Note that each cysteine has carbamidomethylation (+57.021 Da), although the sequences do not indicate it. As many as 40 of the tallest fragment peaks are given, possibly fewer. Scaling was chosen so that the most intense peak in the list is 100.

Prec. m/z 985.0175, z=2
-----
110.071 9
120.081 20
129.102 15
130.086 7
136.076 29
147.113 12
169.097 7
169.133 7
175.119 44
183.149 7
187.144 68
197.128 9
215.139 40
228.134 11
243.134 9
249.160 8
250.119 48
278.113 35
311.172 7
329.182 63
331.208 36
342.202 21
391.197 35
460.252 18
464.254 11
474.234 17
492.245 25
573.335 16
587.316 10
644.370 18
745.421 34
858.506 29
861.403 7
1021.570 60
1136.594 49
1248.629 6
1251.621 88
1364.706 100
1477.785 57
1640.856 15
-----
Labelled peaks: 175.119 [y1+], 331.208 [y3+], 460.252 [y4+], 573.335 [y5+], 644.370 [y6+], 745.421 [y7+], 858.506 [y8+], 1021.570 [y9+], 1136.594 [y10+], 1251.621 [y11+], 1364.706 [y12+], 1477.785 [y13+], 1640.856 [y14+], 215.139 [b2+], 329.182 [b3+], 492.245 [b4+], 197.128 [b2-H2O+], 311.172 [b3-H2O+], 474.234 [b4-H2O+], 587.316 [b5-H2O+], 187.144 [a2+], 464.254 [a4+], 228.134 [internal-IN], 243.134 [internal-IE], 250.119 [internal-NY-CO], 278.113 [internal-NY], 342.202 [internal-LLD], 391.197 [internal-INY], 136.076 [imm(Y)]
Proposed peptides:
- TINYLLDDYLTAIEGVR (99%)
Molecular formula: C89H141N21O29
Calculated monoisotopic mass: 1968.0204 Da
Bond coverage: 14 of 16
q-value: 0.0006
Source protein: alpha-1,2-Mannosidase (LOC118263656, A0A9R0E6P9)
Position in protein: 401-417
Taxon: Spodoptera frugiperda
Observed mass: 1968.020 Da

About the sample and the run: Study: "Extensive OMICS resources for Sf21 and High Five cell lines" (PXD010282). The study's record names Spodoptera frugiperda and Trichoplusia ni. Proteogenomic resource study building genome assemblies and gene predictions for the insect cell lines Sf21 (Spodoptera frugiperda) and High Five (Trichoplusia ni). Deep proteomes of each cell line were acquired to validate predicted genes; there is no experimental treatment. Sample conditions: strain: Sf21; material: cells; extract: tryptic peptides, high pH reversed-phase prefractionated; method: MaxQuant Andromeda peak list, HCD FTMS. Proteolytic enzyme: trypsin. Fragments with a clear isotope pattern were recalculated as singly charged ions.